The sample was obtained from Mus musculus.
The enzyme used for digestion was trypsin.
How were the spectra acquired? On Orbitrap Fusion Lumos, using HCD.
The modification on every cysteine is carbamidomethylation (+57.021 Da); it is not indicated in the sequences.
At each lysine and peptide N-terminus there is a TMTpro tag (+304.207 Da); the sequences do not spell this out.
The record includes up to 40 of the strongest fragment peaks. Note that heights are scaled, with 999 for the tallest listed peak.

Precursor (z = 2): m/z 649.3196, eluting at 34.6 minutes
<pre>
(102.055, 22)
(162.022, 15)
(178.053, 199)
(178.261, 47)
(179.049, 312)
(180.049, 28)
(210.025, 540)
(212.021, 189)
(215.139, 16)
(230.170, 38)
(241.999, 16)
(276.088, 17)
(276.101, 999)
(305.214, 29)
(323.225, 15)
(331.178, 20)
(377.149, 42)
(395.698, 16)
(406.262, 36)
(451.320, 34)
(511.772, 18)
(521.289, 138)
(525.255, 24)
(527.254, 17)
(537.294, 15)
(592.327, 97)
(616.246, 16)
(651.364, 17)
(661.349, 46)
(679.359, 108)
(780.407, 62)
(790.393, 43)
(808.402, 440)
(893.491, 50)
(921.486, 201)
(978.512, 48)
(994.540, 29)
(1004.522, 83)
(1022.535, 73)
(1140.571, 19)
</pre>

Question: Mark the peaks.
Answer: immonium E (102.06); y1 (179.05); internal LT (215.14); y2 (276.10); tag ion (305.21); y3 (377.15); b1 (406.26); b2 (521.29); b3 (592.33); a4 (651.36); b4-18 (661.35); b4 (679.36); a5 (780.41); b5-18 (790.39); b5 (808.40); a6 (893.49); b6 (921.49); a7 (994.54); b7-18 (1004.52); b7 (1022.54)

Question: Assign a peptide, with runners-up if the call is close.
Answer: TDASELTPC (confidence 0.99)

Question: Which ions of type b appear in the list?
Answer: b1, b2, b3, b4, b5, b6 and b7.

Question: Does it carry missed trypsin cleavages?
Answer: No site was missed.